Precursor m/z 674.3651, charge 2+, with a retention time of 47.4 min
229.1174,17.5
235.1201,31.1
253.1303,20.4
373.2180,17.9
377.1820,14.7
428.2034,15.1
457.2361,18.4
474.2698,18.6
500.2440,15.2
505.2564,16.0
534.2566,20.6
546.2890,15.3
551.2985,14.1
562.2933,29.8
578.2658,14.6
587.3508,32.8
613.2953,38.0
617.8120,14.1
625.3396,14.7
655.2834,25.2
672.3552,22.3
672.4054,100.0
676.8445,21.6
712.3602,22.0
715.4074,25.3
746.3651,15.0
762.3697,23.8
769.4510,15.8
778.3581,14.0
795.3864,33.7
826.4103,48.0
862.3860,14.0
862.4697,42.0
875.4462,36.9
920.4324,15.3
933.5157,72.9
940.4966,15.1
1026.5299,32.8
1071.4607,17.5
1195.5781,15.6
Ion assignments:
  373.22 y3 +PTR
  474.27 y4 +T
  587.35 y5 +L
  715.41 y6 +Q
  862.47 y7 +F
  933.52 y8 +A
  229.12 b2 +LD
  457.24 y4-NH3
  551.30 y10-H2O++
Leading candidate: LDSVAFQLTPTR
Chance of being right: 99%
Elemental formula: C60H98N16O19 | Precursor error: -2.8 ppm | Share of listed intensity explained: 26% | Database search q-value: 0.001 | Observed mass: 1346.716 Da | Order not shown by the fragments: L1-D2, S3-V4, P10-R12

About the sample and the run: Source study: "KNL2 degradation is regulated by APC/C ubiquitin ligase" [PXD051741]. Species of origin: Arabidopsis thaliana. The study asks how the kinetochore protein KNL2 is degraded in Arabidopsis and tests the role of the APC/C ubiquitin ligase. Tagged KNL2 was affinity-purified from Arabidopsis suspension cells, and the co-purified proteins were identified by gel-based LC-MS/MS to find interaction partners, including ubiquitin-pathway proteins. Protease: trypsin. Spectra were acquired on maXis.